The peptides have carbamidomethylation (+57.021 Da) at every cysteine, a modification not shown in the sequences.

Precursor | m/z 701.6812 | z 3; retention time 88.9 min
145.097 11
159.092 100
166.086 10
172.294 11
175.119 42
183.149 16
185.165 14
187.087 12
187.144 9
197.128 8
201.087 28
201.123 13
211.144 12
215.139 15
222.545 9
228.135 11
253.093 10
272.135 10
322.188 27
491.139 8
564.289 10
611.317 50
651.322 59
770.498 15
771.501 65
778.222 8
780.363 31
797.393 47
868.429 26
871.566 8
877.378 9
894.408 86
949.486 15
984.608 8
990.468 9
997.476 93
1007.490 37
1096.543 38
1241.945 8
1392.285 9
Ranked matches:
1) RDPELWAEVLNESNQFR 0.99
Formula: C92H139N27O30 | Calculated mass: 2102.0181 Da | Error: +1.7 ppm | Intensity explained: 71% | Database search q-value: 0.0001 | Measured neutral mass: 2102.022 Da
Identified fragments: 159.092 immonium W, 175.119 y1, 201.087 int. AE, 228.135 int. LN, 272.135 b2, 322.188 y2, 564.289 y4, 611.317 b5, 651.322 y5, 780.363 y6, 797.393 b6, 868.429 b7, 877.378 y7-NH3, 894.408 y7, 990.468 y8-NH3, 997.476 b8, 1007.490 y8, 1096.543 b9

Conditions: Digestion: trypsin. Instrument | Q Exactive.